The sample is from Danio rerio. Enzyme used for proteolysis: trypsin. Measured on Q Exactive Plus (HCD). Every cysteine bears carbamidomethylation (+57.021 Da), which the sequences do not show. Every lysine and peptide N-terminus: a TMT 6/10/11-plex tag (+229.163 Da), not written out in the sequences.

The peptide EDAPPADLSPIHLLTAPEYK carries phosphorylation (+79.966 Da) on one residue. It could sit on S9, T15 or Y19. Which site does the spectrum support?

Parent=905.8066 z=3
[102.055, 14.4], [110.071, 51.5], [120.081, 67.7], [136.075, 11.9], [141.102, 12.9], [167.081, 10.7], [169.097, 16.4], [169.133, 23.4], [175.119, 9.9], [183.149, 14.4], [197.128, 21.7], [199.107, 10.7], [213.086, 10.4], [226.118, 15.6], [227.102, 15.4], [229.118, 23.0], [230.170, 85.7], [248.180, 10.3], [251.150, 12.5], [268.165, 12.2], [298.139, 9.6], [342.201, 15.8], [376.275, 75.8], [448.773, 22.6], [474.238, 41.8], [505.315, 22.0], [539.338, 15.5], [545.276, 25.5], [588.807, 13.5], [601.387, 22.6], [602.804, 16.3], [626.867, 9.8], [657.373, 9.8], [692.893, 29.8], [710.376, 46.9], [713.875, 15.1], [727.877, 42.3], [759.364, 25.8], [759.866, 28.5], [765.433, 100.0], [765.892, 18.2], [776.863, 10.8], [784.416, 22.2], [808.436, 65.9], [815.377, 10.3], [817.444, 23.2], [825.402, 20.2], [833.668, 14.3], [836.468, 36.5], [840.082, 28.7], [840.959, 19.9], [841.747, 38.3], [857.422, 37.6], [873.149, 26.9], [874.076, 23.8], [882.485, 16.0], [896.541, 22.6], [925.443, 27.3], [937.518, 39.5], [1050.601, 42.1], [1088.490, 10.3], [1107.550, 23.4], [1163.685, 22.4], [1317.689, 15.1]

y6 at 937.518, y7 at 1050.601 and y8 at 1163.685 will fit S9 but will not fit T15. y4 at 765.433, y6 at 937.518 and y7 at 1050.601 will fit S9 but will not fit Y19. With the modification at S9, the peptide reads EDAPPADLS(ph)PIHLLTAPEYK.

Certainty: firm
Peak identities: 376.275 y1 | 539.338 y2 | 765.433 y4 | 836.468 y5 | 937.518 y6 | 1050.601 y7 | 1163.685 y8 | 474.238 b2 | 545.276 b3 | 925.443 b7 | 776.863 b12++ | 1107.550 b9-H3PO4 | 1317.689 b11-H3PO4 | 727.877 b12-H3PO4++ | 784.416 b13-H3PO4++ | 840.959 b14-H3PO4++ | 873.149 p-H3PO4+++ | 298.139 int(APE) | 102.055 Imm-E | 110.071 Imm-H | 136.075 Imm-Y | 230.170 tag ion